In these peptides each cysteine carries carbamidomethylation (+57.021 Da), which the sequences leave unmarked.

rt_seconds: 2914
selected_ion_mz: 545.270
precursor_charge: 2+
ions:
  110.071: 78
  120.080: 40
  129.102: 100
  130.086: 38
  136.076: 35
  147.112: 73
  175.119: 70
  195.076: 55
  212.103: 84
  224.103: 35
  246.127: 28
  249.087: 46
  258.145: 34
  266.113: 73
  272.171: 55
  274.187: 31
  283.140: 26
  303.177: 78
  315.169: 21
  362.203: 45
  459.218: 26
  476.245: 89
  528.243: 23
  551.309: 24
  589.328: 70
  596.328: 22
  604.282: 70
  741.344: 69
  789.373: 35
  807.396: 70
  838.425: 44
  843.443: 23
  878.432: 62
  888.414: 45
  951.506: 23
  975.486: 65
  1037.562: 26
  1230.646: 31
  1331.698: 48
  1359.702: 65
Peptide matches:
- NPAW(diox)LNSQK - 90%
Modifications: dioxidation on W4
Elemental formula: C47H72N14O16
Theoretical neutral mass: 1088.5251 Da
Matched intensity: 46%
Order not shown by the fragments: S7-Q8
Ion assignments: 129.102 -> y1-H2O; 476.245 -> y4; 212.103 -> b2; 147.112 -> y1; 266.113 -> b3-NH3; 589.328 -> y5; 807.396 -> y6; 975.486 -> y8; 878.432 -> y7; 195.076 -> b2-NH3; 362.203 -> y3; 130.086 -> y1-NH3; 258.145 -> y2-NH3; 283.140 -> b3; 459.218 -> y4-NH3

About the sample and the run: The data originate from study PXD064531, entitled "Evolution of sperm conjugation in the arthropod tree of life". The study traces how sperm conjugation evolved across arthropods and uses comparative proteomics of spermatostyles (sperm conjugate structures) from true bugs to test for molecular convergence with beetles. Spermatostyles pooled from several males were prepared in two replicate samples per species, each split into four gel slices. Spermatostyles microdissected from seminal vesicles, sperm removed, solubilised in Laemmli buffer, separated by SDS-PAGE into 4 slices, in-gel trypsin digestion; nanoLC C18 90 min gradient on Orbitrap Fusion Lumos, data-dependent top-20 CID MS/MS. The digest was prepared with trypsin. Spectrometer: Orbitrap Fusion Lumos.